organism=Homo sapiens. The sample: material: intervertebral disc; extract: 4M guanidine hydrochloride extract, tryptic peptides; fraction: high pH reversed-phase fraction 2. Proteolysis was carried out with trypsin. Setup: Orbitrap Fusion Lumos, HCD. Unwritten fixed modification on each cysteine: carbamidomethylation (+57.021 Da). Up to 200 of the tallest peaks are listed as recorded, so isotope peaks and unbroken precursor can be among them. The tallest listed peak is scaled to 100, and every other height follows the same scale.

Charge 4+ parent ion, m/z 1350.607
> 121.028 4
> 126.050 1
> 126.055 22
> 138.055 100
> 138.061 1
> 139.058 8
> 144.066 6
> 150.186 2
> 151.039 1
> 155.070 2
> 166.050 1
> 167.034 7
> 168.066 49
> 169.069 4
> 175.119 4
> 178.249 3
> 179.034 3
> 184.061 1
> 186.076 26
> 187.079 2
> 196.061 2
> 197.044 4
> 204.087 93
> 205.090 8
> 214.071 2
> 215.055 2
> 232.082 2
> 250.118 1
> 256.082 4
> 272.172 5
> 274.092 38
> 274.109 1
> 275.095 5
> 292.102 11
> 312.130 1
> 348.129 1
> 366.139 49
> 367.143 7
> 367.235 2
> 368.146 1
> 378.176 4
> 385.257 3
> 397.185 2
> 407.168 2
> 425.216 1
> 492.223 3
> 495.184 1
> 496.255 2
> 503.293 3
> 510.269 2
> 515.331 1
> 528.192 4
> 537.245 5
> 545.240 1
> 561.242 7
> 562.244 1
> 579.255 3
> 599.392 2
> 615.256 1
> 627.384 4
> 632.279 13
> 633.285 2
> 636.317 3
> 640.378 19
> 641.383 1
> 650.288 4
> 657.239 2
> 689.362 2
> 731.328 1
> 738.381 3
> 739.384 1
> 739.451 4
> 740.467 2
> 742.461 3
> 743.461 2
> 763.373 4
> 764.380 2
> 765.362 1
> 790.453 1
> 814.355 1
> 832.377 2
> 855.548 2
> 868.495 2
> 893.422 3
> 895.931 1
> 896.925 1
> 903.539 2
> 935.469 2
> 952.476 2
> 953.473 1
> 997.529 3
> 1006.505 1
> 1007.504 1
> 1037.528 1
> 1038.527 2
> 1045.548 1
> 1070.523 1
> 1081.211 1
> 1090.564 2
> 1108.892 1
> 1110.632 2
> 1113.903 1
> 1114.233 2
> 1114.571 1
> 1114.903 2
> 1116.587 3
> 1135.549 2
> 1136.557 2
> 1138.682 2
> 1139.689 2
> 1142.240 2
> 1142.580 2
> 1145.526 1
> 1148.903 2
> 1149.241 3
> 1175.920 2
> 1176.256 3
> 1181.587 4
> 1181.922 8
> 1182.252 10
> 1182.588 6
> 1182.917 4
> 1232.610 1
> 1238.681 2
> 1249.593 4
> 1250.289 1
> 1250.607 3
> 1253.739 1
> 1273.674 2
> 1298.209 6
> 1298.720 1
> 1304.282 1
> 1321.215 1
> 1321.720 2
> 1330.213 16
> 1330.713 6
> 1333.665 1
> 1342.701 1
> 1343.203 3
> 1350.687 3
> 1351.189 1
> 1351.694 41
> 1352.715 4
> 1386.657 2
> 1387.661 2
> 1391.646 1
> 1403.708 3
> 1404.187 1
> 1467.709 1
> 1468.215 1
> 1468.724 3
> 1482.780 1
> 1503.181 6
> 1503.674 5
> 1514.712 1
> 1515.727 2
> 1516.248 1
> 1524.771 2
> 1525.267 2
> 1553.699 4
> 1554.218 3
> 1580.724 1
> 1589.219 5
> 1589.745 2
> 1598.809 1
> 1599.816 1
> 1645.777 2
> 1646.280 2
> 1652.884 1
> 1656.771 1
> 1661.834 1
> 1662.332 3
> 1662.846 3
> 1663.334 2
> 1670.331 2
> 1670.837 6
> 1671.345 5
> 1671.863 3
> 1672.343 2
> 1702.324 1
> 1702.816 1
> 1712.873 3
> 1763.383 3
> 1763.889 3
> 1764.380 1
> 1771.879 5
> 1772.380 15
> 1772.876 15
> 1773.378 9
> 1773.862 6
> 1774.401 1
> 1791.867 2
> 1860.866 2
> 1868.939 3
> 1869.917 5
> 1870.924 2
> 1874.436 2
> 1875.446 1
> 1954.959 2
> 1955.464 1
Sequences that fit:
1) VPNNALEGLENLTALYLQHNEIQEVGSSMR plus an N-glycan near 2060 Da; its composition is open (0.90)
Interpreted peaks: {"138.06": "oxonium HexNAc fragment", "139.06": "oxonium HexNAc fragment isotope", "144.07": "oxonium HexNAc fragment", "168.07": "oxonium HexNAc-2H2O", "169.07": "oxonium HexNAc-2H2O isotope", "175.12": "y1", "186.08": "oxonium HexNAc-H2O", "187.08": "oxonium HexNAc-H2O isotope", "204.09": "oxonium HexNAc", "205.09": "oxonium HexNAc isotope", "274.09": "oxonium NeuAc-H2O", "275.10": "oxonium NeuAc-H2O isotope", "292.10": "oxonium NeuAc", "366.14": "oxonium HexHexNAc", "367.14": "oxonium HexHexNAc isotope", "368.15": "oxonium HexHexNAc 2nd isotope", "397.19": "int. PNNA", "496.26": "b5", "510.27": "int. PNNAL", "528.19": "oxonium Hex2HexNAc", "537.25": "y5", "636.32": "y6", "657.24": "oxonium HexHexNAcNeuAc", "738.38": "b7", "739.38": "b7 isotope", "893.42": "y8", "952.48": "y16^2+", "1038.53": "y18^2+", "1135.55": "y10", "1136.56": "y10 isotope", "1181.59": "Y1^3+", "1181.92": "Y1^3+ isotope", "1182.25": "Y1^3+ 2nd isotope", "1182.59": "Y1^3+ 3rd isotope", "1249.59": "y11", "1250.61": "y11 isotope", "1386.66": "y12", "1387.66": "y12 isotope", "1670.33": "Y0^2+", "1670.84": "Y0^2+ isotope", "1671.35": "Y0^2+ 2nd isotope", "1712.87": "b16", "1771.88": "Y1^2+", "1772.38": "Y1^2+ isotope", "1772.88": "Y1^2+ 2nd isotope", "1773.38": "Y1^2+ 3rd isotope"}